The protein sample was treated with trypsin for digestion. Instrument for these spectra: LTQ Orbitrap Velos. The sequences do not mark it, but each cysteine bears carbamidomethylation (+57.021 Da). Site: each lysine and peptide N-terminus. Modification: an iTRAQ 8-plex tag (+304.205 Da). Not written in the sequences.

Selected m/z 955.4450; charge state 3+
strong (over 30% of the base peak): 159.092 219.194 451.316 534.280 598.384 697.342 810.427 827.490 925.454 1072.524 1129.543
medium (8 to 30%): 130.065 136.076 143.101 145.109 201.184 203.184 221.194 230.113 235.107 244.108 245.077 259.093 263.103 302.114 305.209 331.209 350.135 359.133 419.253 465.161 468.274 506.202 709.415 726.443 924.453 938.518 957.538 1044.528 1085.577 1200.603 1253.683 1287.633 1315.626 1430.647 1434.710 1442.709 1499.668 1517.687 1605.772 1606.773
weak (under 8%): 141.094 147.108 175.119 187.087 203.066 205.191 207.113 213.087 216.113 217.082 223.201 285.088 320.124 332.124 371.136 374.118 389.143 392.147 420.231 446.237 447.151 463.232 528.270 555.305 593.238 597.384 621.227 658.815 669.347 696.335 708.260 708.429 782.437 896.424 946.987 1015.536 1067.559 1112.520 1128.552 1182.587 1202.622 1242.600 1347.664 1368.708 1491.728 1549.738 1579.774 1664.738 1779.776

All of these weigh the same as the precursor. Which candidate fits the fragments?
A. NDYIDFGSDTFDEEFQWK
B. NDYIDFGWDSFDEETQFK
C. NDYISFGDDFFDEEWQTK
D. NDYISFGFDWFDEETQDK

B, peptide NDYIDFGWDSFDEETQFK. b and y ion matches: 8 for A, 21 for B, 6 for C and 8 for D.

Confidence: 90%
Marked peaks:
m/z 925.454: b5
m/z 598.384: y2
m/z 451.316: y1
m/z 159.092: imm(W)
m/z 1129.543: b7
m/z 810.427: b4
m/z 697.342: b3
m/z 534.280: b2
m/z 827.490: y4
m/z 1072.524: b6
m/z 726.443: y3
m/z 1200.603: y7
m/z 1430.647: b9
m/z 1085.577: y6
m/z 419.253: b1
m/z 709.415: y3-17
m/z 1315.626: b8
m/z 245.077: internal-DE
m/z 305.209: tag ion
m/z 263.103: internal-DF
m/z 1287.633: a8
m/z 244.108: internal-GW
m/z 506.202: internal-DFGW
m/z 1517.687: b10
m/z 302.114: internal-WD
m/z 235.107: internal-SF
m/z 350.135: internal-DSF
m/z 359.133: internal-GWD
m/z 136.076: imm(Y)
m/z 1499.668: b10-18
m/z 1434.710: y9
m/z 1044.528: a6
m/z 938.518: y5-18
m/z 230.113: internal-TQ
m/z 259.093: internal-EE
m/z 465.161: internal-DSFD
m/z 216.113: internal-GW-28
m/z 782.437: a4
m/z 392.147: internal-FDE
m/z 332.124: internal-DSF-18
m/z 1347.664: y8
m/z 374.118: internal-DEE
m/z 669.347: a3
m/z 207.113: internal-SF-28
m/z 1549.738: y10
m/z 203.066: internal-DS
m/z 1182.587: y7-18
m/z 320.124: internal-DFG
m/z 389.143: internal-WDS
m/z 1067.559: y6-18
m/z 708.429: y3-18
m/z 371.136: internal-WDS-18
m/z 1779.776: b12
m/z 1112.520: b7-17
m/z 217.082: internal-DE-28
m/z 1664.738: b11